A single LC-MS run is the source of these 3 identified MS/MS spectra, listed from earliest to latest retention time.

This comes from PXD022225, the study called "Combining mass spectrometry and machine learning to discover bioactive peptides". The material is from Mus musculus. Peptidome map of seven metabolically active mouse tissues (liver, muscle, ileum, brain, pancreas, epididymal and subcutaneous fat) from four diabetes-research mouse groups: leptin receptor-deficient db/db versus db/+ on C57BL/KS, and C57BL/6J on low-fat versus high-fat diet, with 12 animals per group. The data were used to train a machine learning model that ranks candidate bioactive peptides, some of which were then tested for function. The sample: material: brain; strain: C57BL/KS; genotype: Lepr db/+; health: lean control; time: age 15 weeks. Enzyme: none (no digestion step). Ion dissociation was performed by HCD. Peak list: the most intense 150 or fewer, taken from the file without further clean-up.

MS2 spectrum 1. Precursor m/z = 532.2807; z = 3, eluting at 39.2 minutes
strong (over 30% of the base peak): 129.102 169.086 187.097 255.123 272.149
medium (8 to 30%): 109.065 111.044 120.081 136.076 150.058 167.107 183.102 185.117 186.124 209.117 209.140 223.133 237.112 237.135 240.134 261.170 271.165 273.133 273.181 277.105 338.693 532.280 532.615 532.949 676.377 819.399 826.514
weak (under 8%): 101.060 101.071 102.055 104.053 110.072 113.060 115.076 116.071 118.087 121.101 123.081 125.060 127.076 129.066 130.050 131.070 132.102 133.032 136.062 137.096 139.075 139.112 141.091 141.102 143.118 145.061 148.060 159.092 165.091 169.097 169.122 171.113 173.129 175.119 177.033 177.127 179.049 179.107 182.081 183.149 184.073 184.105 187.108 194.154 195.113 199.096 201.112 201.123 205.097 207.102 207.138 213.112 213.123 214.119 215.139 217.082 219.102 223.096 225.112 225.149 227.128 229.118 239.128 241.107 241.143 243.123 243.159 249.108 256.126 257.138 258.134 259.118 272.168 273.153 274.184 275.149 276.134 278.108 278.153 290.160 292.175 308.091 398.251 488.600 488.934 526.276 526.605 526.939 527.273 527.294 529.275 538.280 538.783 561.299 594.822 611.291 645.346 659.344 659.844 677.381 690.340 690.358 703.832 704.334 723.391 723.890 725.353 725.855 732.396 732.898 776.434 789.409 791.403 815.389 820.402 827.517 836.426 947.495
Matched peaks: y1+ (150.058); y2+ (278.153); y6+ (776.434); b3+ (398.251); b4+ (527.294); b5+ (690.358); b6+ (819.399); b7+ (947.495); b8++ (538.280); b9++ (594.822); b10++ (659.344); b11++ (723.391); b8-H2O++ (529.275); a6+ (791.403); precursor-H2O+++ (526.276); precursor-NH3+++ (526.605); precursor+++ (532.280); immonium Q (101.071); immonium E (102.055); immonium M (104.053); immonium Y (136.076); precursor-NH3+++ isotope (526.939); precursor-NH3+++ 2nd isotope (527.273); precursor+++ isotope (532.615); precursor+++ 2nd isotope (532.949); b8++ isotope (538.783); b10++ isotope (659.844); b11++ isotope (723.890); b6+ isotope (820.402)
Top hit: RIQEYEKQLEKM 90%
Precursor error: +1.1 ppm
Precursor neutral mass: 1593.820 Da
Residues the ladder does not order: R1-Q3

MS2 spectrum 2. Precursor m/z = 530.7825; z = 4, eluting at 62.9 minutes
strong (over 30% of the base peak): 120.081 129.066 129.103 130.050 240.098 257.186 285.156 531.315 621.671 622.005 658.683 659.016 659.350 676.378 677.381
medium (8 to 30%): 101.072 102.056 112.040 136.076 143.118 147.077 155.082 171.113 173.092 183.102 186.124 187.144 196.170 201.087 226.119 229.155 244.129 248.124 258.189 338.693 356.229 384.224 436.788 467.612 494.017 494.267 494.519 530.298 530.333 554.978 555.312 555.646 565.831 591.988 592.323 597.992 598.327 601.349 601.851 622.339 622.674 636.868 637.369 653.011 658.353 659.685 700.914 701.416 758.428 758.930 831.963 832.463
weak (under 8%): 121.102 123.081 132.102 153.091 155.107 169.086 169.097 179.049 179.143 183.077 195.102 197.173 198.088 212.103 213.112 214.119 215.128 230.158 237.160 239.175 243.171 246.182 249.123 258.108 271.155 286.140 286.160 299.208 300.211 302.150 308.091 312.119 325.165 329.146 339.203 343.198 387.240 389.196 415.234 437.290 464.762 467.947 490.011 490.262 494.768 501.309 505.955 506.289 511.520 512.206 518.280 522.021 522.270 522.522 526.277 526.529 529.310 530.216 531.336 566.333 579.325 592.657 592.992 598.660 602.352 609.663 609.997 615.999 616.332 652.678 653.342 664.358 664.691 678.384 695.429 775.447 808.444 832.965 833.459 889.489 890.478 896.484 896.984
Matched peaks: y1+ (147.077); y2+ (248.124); y7++ (436.788); y8++ (501.309); y9++ (565.831); y10++ (601.349); y11++ (636.868); y12++ (700.914); y12+++ (467.612); y13++ (758.428); y13+++ (505.955); y14++ (831.963); y14+++ (554.978); y15++ (896.484); y15+++ (597.992); y16+++ (621.671); y17+++ (664.358); b1+ (130.050); b2+ (258.108); b3+ (329.146); b17+++ (658.683); y1-H2O+ (129.066); b2-H2O+ (240.098); b3-NH3+ (312.119); a1+ (102.056); precursor-H2O++++ (526.277); precursor-NH3++++ (526.529); immonium Q (101.072); immonium F (120.081); y7++ isotope (437.290); y12+++ isotope (467.947); y13+++ isotope (506.289); y14+++ isotope (555.312); y14+++ 2nd isotope (555.646); y9++ isotope (566.333); y15+++ isotope (598.327); y15+++ 2nd isotope (598.660); y10++ isotope (601.851); y10++ 2nd isotope (602.352); y16+++ isotope (622.005); y16+++ 2nd isotope (622.339); y16+++ 3rd isotope (622.674); y11++ isotope (637.369); b17+++ isotope (659.016); b17+++ 2nd isotope (659.350); b17+++ 3rd isotope (659.685); y17+++ isotope (664.691); y12++ isotope (701.416); y13++ isotope (758.930); y14++ isotope (832.463); y14++ 2nd isotope (832.965); y15++ isotope (896.984)
Top hit: [+42.0106]-SQAEFDKAAEEVKRLKTQ 99%
Precursor error: +4.7 ppm
Precursor neutral mass: 2119.101 Da
Residues the ladder does not order: V12-K16

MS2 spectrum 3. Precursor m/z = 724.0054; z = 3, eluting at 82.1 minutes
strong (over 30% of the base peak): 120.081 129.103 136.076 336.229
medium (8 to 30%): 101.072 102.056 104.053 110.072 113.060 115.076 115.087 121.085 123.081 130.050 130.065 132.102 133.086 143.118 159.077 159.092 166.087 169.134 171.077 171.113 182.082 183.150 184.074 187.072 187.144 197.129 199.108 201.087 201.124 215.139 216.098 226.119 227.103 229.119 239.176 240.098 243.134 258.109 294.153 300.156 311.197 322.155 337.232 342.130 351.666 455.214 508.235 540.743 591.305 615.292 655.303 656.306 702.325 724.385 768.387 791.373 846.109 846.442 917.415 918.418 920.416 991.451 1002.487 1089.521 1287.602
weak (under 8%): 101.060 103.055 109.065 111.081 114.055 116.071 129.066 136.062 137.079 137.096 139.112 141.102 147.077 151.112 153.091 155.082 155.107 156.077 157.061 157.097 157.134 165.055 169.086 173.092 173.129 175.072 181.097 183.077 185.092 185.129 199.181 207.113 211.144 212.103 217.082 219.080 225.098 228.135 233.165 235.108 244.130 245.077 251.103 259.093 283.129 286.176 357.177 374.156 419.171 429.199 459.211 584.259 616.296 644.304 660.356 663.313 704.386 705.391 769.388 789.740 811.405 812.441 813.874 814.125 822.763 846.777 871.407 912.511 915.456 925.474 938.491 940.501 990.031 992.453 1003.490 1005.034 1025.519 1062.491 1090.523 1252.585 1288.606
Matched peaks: y1+ (132.102); y5+ (663.313); y6+ (791.373); y7+ (920.416); y8+ (991.451); y9+ (1062.491); y11+ (1287.602); y11++ (644.304); y15++ (871.407); b2+ (187.072); b3+ (300.156); b4+ (429.199); y14-H2O++ (813.874); a2+ (159.077); immonium Q (101.072); immonium E (102.056); immonium M (104.053); y8+ isotope (992.453); y11+ isotope (1288.606)
Top hit: DALEPEDLPQAAEQDEMRL 90%
Precursor error: +2.2 ppm
Precursor neutral mass: 2168.994 Da
Residues the ladder does not order: D1-A2, P5-L8, P9-Q10, D15-R18